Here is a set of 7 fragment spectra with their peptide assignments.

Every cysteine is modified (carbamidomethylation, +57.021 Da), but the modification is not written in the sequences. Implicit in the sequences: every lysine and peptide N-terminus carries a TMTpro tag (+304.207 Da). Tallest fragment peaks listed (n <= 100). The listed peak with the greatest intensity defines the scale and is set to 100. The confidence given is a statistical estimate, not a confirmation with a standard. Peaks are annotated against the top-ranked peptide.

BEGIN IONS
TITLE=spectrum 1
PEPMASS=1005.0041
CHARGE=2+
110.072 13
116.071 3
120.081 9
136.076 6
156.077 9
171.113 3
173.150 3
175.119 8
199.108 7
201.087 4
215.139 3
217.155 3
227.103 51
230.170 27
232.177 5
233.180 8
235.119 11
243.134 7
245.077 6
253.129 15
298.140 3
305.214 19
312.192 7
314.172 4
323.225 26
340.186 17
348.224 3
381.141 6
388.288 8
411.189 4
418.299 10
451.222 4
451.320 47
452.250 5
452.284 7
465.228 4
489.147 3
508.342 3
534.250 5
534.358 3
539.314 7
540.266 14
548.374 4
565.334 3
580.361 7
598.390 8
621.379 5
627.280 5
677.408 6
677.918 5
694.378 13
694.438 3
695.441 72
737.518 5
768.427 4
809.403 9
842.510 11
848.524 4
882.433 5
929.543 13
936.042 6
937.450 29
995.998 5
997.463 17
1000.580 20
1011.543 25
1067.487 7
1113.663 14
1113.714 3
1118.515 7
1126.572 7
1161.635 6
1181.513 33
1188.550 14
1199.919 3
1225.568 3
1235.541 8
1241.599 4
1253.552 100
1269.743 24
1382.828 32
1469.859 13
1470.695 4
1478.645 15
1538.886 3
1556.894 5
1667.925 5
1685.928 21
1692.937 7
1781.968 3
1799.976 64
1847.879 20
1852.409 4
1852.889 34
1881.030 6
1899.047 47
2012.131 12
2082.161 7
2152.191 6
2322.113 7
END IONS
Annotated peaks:
| m/z | ion |
|---|---|
| 120.081 | F immonium |
| 305.214 | tag ion |
| 451.320 | y1 |
| 452.284 | b1 |
| 539.314 | b2 |
| 580.361 | y2 |
| 694.378 | y3-17 |
| 768.427 | y4 |
| 882.433 | b5 |
| 995.998 | parent-18^2 |
| 997.463 | b6 |
| 1225.568 | y8-17 |
| 1470.695 | y10 |
Possible sequences:
1. FSPMDDPFGMEK | fairly high, 90%
Measured neutral mass: 2007.994 Da
Order not fixed by the main ion series: P3-D5, P7-F8, G9-M10

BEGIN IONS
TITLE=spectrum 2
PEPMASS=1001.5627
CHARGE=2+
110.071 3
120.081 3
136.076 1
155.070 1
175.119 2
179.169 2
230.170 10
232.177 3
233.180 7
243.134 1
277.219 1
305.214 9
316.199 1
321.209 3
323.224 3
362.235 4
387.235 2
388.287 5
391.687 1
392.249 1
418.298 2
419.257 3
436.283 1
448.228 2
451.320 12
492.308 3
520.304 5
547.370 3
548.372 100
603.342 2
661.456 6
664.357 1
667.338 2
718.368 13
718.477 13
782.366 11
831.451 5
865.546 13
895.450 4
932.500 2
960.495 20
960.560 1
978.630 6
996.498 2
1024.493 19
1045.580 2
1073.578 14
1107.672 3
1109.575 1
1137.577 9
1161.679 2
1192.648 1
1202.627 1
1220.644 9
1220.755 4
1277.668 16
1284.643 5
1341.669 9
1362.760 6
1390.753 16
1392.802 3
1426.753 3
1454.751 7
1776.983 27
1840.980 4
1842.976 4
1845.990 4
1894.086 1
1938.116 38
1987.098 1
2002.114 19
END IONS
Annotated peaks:
| m/z | ion |
|---|---|
| 120.081 | F immonium |
| 243.134 | internal LE |
| 305.214 | tag ion |
| 362.235 | b1 |
| 419.257 | b2 |
| 451.320 | y1 |
| 492.308 | a3 |
| 520.304 | b3 |
| 548.372 | y2 |
| 603.342 | b4-64 |
| 661.456 | y3 |
| 667.338 | b4 |
| 718.368 | b5-64 |
| 718.477 | y4 |
| 782.366 | b5 |
| 831.451 | b6-64 |
| 865.546 | y5 |
| 895.450 | b6 |
| 960.495 | b7-64 |
| 978.630 | y6 |
| 996.498 | a7 |
| 1024.493 | b7 |
| 1073.578 | b8-64 |
| 1107.672 | y7 |
| 1109.575 | a8 |
| 1137.577 | b8 |
| 1220.644 | b9-64 |
| 1220.755 | y8 |
| 1277.668 | b10-64 |
| 1284.643 | b9 |
| 1341.669 | b10 |
| 1390.753 | b11-64 |
| 1426.753 | a11 |
| 1454.751 | b11 |
| 2002.114 | parent |
Possible sequences:
1. GGTM(+15.99)DLEIFGLPK | high, 99%
Measured neutral mass: 2001.111 Da
Order not fixed by the main ion series: none

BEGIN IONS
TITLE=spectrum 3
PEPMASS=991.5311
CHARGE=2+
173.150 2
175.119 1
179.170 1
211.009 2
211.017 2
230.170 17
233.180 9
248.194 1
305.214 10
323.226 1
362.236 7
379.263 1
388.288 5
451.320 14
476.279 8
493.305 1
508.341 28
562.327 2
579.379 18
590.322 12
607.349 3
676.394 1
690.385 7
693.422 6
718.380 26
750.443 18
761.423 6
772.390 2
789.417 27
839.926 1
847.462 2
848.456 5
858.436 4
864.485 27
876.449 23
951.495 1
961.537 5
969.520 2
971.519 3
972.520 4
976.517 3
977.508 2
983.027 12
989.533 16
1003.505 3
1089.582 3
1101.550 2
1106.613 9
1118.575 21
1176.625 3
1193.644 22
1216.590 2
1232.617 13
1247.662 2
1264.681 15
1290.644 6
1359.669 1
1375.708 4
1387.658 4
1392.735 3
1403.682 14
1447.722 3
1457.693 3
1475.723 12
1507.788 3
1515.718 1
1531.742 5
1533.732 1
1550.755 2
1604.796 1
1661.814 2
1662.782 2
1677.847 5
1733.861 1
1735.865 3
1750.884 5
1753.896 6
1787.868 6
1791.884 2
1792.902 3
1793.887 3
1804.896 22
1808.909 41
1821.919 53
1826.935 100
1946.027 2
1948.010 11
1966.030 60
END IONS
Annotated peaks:
| m/z | ion |
|---|---|
| 305.214 | tag ion |
| 362.236 | b1 |
| 451.320 | y1 |
| 476.279 | b2 |
| 508.341 | y2 |
| 562.327 | a3 |
| 579.379 | y3 |
| 590.322 | b3 |
| 676.394 | y4-17 |
| 690.385 | a4 |
| 693.422 | y4 |
| 718.380 | b4 |
| 750.443 | y5 |
| 761.423 | a5 |
| 772.390 | b5-17 |
| 789.417 | b5 |
| 847.462 | y6-17 |
| 848.456 | a6 |
| 858.436 | b6-18 |
| 864.485 | y6 |
| 876.449 | b6 |
| 961.537 | a7 |
| 971.519 | b7-18 |
| 989.533 | b7 |
| 1089.582 | y8-17 |
| 1101.550 | b8-17 |
| 1106.613 | y8 |
| 1118.575 | b8 |
| 1176.625 | y9-17 |
| 1193.644 | y9 |
| 1232.617 | b9 |
| 1247.662 | y10-17 |
| 1264.681 | y10 |
| 1375.708 | y11-17 |
| 1392.735 | y11 |
| 1403.682 | b11 |
| 1457.693 | b12-17 |
| 1531.742 | b13 |
Possible sequences:
1. GNNQASLENGNAGK | high, 99%
Measured neutral mass: 1981.048 Da
Order not fixed by the main ion series: none

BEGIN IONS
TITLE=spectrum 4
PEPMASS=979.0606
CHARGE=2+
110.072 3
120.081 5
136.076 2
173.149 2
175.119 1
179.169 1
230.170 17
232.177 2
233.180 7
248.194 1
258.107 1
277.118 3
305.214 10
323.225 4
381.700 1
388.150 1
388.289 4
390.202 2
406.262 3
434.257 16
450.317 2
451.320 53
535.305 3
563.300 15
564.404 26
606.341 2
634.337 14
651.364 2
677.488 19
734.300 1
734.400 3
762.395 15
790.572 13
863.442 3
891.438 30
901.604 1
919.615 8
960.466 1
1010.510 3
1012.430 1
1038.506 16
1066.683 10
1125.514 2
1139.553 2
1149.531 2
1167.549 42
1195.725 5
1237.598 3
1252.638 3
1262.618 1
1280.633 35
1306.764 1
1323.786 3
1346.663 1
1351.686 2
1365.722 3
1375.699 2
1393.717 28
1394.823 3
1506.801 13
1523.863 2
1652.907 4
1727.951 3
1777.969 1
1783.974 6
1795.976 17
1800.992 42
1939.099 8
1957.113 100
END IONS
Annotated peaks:
| m/z | ion |
|---|---|
| 120.081 | F immonium |
| 258.107 | internal QE |
| 277.118 | internal EF |
| 305.214 | tag ion |
| 390.202 | internal FEL |
| 406.262 | a1 |
| 434.257 | b1 |
| 451.320 | y1 |
| 535.305 | a2 |
| 563.300 | b2 |
| 564.404 | y2 |
| 606.341 | a3 |
| 634.337 | b3 |
| 677.488 | y3 |
| 734.400 | a4 |
| 762.395 | b4 |
| 790.572 | y4 |
| 863.442 | a5 |
| 891.438 | b5 |
| 901.604 | y5-18 |
| 919.615 | y5 |
| 1010.510 | a6 |
| 1038.506 | b6 |
| 1066.683 | y6 |
| 1139.553 | a7 |
| 1149.531 | b7-18 |
| 1167.549 | b7 |
| 1195.725 | y7 |
| 1252.638 | a8 |
| 1262.618 | b8-18 |
| 1280.633 | b8 |
| 1306.764 | y8-17 |
| 1323.786 | y8 |
| 1365.722 | a9 |
| 1375.699 | b9-18 |
| 1393.717 | b9 |
| 1394.823 | y9 |
| 1506.801 | b10 |
| 1523.863 | y10 |
| 1957.113 | parent |
Possible sequences:
1. EEAQEFELLIK | high, 99%
Measured neutral mass: 1956.107 Da
Order not fixed by the main ion series: none

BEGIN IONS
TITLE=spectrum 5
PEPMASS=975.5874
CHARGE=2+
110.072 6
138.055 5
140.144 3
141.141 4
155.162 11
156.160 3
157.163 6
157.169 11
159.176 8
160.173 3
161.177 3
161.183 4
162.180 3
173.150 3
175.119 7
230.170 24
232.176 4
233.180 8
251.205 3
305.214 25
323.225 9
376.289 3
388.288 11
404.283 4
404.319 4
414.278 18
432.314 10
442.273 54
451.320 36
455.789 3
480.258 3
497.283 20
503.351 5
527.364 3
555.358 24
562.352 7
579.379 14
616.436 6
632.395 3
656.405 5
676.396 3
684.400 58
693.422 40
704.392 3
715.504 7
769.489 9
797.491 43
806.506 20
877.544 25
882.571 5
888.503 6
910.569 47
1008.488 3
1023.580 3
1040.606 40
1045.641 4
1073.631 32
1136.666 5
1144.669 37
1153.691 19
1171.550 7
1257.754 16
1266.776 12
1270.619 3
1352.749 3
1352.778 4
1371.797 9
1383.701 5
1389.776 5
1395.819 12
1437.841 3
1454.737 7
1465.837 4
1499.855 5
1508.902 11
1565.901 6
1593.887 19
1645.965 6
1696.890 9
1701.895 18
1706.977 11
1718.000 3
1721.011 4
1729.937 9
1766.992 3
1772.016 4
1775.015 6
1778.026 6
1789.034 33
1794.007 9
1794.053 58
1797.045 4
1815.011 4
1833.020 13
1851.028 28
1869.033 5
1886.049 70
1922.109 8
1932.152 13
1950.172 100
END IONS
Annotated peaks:
| m/z | ion |
|---|---|
| 110.072 | H immonium |
| 305.214 | tag ion |
| 414.278 | a1 |
| 442.273 | b1 |
| 451.320 | y1 |
| 455.789 | b5^2 |
| 527.364 | a2 |
| 555.358 | b2 |
| 562.352 | y2-17 |
| 579.379 | y2 |
| 656.405 | a3 |
| 676.396 | y3-17 |
| 684.400 | b3 |
| 693.422 | y3 |
| 769.489 | a4 |
| 797.491 | b4 |
| 806.506 | y4 |
| 877.544 | y5 |
| 882.571 | a5 |
| 910.569 | b5 |
| 1023.580 | y6-17 |
| 1040.606 | y6 |
| 1045.641 | a6 |
| 1073.631 | b6 |
| 1136.666 | y7-17 |
| 1144.669 | b7 |
| 1153.691 | y7 |
| 1257.754 | b8 |
| 1266.776 | y8 |
| 1371.797 | b9 |
| 1395.819 | y9 |
| 1499.855 | b10 |
| 1508.902 | y10 |
| 1950.172 | parent |
Possible sequences:
1. HLEIIYAINQK | high, 99%
Measured neutral mass: 1949.160 Da
Order not fixed by the main ion series: none

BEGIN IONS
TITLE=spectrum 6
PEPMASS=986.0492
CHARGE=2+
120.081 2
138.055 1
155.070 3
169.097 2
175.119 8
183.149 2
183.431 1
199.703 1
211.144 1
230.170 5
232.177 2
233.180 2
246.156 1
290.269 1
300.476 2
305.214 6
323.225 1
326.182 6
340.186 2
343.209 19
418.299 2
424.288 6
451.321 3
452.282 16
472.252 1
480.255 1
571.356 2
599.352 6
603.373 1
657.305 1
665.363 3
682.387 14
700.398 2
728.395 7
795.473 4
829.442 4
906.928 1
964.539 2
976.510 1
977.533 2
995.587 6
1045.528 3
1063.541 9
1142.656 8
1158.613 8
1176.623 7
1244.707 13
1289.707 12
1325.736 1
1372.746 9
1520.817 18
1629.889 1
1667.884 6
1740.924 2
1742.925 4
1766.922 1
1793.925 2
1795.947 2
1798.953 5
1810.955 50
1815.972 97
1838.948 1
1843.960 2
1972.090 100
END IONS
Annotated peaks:
| m/z | ion |
|---|---|
| 120.081 | F immonium |
| 175.119 | y1 |
| 246.156 | y2 |
| 305.214 | tag ion |
| 326.182 | y3-17 |
| 340.186 | internal PLE |
| 343.209 | y3 |
| 424.288 | a1 |
| 452.282 | b1 |
| 472.252 | y4 |
| 571.356 | a2 |
| 599.352 | b2 |
| 665.363 | y6-17 |
| 682.387 | y6 |
| 700.398 | a3 |
| 728.395 | b3 |
| 795.473 | y7 |
| 829.442 | b4 |
| 976.510 | b5 |
| 977.533 | parent-17^2 |
| 995.587 | y9 |
| 1045.528 | b6-18 |
| 1063.541 | b6 |
| 1142.656 | y10 |
| 1158.613 | b7-18 |
| 1176.623 | b7 |
| 1289.707 | b8 |
| 1372.746 | y12 |
Possible sequences:
1. FFETFSLLPLEPAR | high, 99%
Measured neutral mass: 1970.084 Da
Order not fixed by the main ion series: P9-L10

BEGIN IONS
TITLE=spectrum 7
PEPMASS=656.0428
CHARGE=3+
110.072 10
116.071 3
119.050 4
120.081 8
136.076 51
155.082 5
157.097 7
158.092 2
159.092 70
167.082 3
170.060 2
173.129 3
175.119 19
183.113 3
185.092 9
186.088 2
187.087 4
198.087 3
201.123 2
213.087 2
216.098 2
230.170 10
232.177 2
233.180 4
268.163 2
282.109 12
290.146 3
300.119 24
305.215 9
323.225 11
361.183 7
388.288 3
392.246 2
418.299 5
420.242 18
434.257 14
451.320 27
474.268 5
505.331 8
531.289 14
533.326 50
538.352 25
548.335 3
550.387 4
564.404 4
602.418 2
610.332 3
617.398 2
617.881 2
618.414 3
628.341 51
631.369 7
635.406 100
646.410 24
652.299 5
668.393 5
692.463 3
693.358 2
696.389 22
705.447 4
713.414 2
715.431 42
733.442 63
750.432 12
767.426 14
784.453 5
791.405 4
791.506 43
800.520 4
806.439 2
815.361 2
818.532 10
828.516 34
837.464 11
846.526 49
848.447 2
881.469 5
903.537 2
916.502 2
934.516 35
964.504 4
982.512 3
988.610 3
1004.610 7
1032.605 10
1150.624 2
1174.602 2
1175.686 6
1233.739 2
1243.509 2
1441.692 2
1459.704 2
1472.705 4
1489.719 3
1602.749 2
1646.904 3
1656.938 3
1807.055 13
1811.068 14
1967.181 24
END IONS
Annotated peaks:
| m/z | ion |
|---|---|
| 157.097 | internal PS-28 |
| 159.092 | W immonium |
| 167.082 | internal PS-18 |
| 173.129 | internal LS-28 |
| 183.113 | internal LS-18 |
| 185.092 | internal PS |
| 201.123 | internal LS |
| 213.087 | internal DP |
| 282.109 | internal PSD-18 |
| 300.119 | internal PSD |
| 305.215 | tag ion |
| 434.257 | b1 |
| 451.320 | y1 |
| 505.331 | a2 |
| 533.326 | b2 |
| 538.352 | y2 |
| 617.398 | y3-18 |
| 618.414 | a3 |
| 635.406 | y3 |
| 646.410 | b3 |
| 705.447 | a4 |
| 715.431 | b4-18 |
| 733.442 | b4 |
| 750.432 | y4 |
| 818.532 | a5 |
| 828.516 | b5-18 |
| 837.464 | y5 |
| 846.526 | b5 |
| 916.502 | y6-18 |
| 934.516 | y6 |
| 1004.610 | a6 |
| 1032.605 | b6 |
Possible sequences:
1. EVLSLWPSDPSK | high, 99%
Measured neutral mass: 1965.107 Da
Order not fixed by the main ion series: none

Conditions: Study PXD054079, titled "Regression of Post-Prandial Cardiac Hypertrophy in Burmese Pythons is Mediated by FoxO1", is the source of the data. Biological source: Python bivittatus. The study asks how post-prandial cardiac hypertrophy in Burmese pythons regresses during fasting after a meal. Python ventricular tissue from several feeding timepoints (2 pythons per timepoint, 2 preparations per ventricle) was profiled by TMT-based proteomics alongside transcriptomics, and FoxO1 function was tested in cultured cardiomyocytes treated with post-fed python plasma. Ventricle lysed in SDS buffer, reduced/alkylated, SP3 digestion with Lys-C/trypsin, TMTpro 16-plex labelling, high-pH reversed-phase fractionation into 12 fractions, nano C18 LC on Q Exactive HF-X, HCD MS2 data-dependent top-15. Proteolytic enzyme: trypsin. Spectra were acquired on Q Exactive HF-X. Fragment m/z values are singly charged equivalents where a charge could be assigned, and as recorded otherwise.